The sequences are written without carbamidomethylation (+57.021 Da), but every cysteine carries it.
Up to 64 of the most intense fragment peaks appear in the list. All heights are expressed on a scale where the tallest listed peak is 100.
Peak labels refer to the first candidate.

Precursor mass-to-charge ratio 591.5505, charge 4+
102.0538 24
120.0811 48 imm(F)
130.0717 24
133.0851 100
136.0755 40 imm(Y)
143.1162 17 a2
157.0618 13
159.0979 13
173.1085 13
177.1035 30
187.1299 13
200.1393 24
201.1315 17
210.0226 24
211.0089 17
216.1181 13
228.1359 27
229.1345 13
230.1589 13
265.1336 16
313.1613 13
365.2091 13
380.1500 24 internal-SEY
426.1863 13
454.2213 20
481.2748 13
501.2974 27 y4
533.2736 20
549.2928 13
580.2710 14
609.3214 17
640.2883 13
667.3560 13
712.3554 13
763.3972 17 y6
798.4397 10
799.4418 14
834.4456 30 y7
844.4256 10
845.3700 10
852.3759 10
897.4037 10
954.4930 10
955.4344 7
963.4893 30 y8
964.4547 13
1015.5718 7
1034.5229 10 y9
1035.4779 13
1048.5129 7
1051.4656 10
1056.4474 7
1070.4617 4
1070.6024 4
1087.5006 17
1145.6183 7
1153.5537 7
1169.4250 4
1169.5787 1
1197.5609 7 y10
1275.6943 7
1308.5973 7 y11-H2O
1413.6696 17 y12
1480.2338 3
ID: AVNPNIEIVSEYAEAFDKPEK (high, 90%)
Calculated mass: 2362.1693 Da; Precursor error: +1.5 ppm; Stretches of unproven order: A1-V9, S10-E11, F16-D17, K18-K21

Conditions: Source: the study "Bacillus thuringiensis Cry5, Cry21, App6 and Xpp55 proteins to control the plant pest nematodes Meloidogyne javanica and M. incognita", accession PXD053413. Sample source (organism): Bacillus thuringiensis. Protease used: trypsin. MS used: TripleTOF 6600.